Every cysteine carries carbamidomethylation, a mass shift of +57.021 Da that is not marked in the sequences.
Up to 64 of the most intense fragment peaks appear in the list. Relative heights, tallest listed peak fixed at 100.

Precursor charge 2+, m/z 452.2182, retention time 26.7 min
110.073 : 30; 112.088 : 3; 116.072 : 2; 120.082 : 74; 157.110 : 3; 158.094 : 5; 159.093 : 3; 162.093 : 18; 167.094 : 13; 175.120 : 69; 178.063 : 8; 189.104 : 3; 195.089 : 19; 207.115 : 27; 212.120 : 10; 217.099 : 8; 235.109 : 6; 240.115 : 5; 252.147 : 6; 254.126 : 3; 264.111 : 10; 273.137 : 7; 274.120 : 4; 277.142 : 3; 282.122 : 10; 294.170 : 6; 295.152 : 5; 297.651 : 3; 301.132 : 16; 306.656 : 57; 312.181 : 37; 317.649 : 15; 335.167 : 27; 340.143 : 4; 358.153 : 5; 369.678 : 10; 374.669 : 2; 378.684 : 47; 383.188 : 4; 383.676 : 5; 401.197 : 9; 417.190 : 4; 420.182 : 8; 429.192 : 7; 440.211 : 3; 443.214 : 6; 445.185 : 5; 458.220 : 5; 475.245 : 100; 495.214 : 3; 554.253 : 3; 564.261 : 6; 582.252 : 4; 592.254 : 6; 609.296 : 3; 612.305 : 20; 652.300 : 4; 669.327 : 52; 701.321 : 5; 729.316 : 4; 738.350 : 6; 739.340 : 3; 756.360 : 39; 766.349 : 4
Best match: FSGHYHR, probability 0.99
Mods: none; Theoretical neutral mass: 902.4147 Da; Error: +7.9 ppm; Bonds covered: 6 of 6; Species: Homo sapiens; Observed mass: 902.422 Da; Residues the ladder does not order: none
Peak annotations: y1 (175.120) | y2 (312.181) | y3 (475.245) | y4 (612.305) | y4^2+ (306.656) | y5 (669.327) | y5^2+ (335.167) | y6 (756.360) | y6^2+ (378.684) | b2 (235.109) | b4 (429.192) | b5 (592.254) | b6 (729.316) | y1-H2O (157.110) | y1-NH3 (158.094) | y2-H2O (294.170) | y2-NH3 (295.152) | y3-NH3 (458.220) | y5-NH3 (652.300) | y6-H2O (738.350) | y6-NH3 (739.340) | y6-H2O^2+ (369.678) | b2-H2O (217.099) | b3-H2O (274.120) | a2 (207.115) | a4 (401.197) | a5 (564.261) | a6 (701.321) | p-H2O^2+ (443.214) | int. GH-CO (167.094) | int. GH (195.089) | int. SGH-H2O (264.111) | int. HY-CO (273.137) | int. SGH (282.122) | int. HY (301.132) | int. GHY (358.153) | int. SGHY (445.185) | int. GHYH (495.214) | imm H (110.073) | imm R-NH3 (112.088) | imm F (120.082)

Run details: The sample was taken from Homo sapiens. How were the ions fragmented? By HCD.